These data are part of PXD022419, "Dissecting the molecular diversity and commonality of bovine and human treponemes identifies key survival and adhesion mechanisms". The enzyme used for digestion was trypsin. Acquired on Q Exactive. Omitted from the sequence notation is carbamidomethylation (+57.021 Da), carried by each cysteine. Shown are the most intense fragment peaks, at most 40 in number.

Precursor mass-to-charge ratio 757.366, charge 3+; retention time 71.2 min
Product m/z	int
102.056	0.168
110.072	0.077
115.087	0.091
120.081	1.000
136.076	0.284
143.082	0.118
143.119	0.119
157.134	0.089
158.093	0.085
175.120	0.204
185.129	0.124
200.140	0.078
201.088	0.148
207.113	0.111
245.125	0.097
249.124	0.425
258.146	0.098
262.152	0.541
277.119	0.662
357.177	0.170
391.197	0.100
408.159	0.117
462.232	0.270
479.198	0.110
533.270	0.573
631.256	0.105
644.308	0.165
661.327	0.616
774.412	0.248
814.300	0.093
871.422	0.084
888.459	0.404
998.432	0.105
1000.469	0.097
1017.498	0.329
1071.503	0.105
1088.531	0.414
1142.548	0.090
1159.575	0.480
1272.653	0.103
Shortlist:
#1 FEMAYN(+0.98)GIAIAAENLQAAESR - fairly high, 95%
Chemical formula: C98H152N26O34S; Intensity explained: 93%; Cleavages seen: 15 of 20; Neutral mass: 2269.076 Da; Order not shown by the fragments: F1-E2, Y5-A9
Peak identities:
175.120,y1
262.152,y2
391.197,y3
462.232,y4
533.270,y5
661.327,y6
774.412,y7
888.459,y8
1017.498,y9
1088.531,y10
1159.575,y11
1272.653,y12
277.119,b2
408.159,b3
479.198,b4
998.432,b9
158.093,y1-17
245.125,y2-17
644.308,y6-17
871.422,y8-17
1000.469,y9-17
1071.503,y10-17
1142.548,y11-17
249.124,a2
115.087,int. AA-28
143.082,int. AA
157.134,int. IA-28
185.129,int. IA
201.088,int. AE
357.177,int. ENL
102.056,imm E
120.081,imm F
136.076,imm Y